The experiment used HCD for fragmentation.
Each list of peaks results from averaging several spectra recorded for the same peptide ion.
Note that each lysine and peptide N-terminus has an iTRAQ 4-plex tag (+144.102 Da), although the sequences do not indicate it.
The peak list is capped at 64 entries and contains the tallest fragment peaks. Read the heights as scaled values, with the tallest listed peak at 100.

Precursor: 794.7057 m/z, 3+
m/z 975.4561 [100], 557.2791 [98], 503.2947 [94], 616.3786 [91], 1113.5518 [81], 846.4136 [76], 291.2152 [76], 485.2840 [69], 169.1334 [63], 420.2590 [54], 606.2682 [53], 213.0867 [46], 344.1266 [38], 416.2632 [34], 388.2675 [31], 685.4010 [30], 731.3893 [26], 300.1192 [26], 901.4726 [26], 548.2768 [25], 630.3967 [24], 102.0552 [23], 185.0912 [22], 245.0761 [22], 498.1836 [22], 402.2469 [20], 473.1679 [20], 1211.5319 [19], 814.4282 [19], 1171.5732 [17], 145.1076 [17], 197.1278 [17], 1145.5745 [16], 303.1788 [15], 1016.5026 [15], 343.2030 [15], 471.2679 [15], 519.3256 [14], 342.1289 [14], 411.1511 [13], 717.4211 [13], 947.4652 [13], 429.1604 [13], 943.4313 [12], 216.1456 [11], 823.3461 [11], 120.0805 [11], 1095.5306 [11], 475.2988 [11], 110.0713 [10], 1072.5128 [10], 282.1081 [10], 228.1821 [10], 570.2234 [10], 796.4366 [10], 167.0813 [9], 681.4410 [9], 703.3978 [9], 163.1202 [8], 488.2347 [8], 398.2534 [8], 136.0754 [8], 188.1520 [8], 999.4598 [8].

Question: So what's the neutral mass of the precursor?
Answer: Computed: 2381.095 Da. Method: (m/z − 1.00728) × 3.

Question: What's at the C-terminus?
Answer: Lysine, i.e. K.

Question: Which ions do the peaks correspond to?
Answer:
  291.2152 y1
  420.2590 y2
  519.3256 y3
  616.3786 y4
  999.4598 y7
  1211.5319 y9
  606.2682 y9 2+
  216.1456 b1
  303.1788 b2
  416.2632 b3
  503.2947 b4
  731.3893 b6
  846.4136 b7
  975.4561 b8
  1072.5128 b9
  1171.5732 b10
  402.2469 y2-H2O
  685.4010 y5-H3PO4
  343.2030 y5-H3PO4 2+
  901.4726 y7-H3PO4
  1016.5026 y8-H3PO4
  1113.5518 y9-H3PO4
  557.2791 y9-H3PO4 2+
  398.2534 b3-H2O
  485.2840 b4-H2O
  188.1520 a1
  388.2675 a3
  475.2988 a4
  703.3978 a6
  947.4652 a8
  167.0813 SP-H2O internal
  169.1334 PV-CO internal
  185.0912 SP internal
  197.1278 PV internal
  213.0867 PD internal
  245.0761 DE internal
  282.1081 PDS-H2O internal
  300.1192 PDS internal
  342.1289 DEP internal
  344.1266 PMD internal
  429.1604 PDSE internal
  473.1679 PMDE internal
  570.2234 PMDEP internal
  102.0552 imm(E)
  145.1076 intact tag

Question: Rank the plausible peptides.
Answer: ASLSPMDEPVPDSES[Phospho]PVEK
Estimated confidence: strong
Next best: none

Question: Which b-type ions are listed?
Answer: b1, b2, b3, b4, b6, b7, b8, b9 and b10.

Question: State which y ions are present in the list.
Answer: y1, y2, y3, y4, y7 and y9.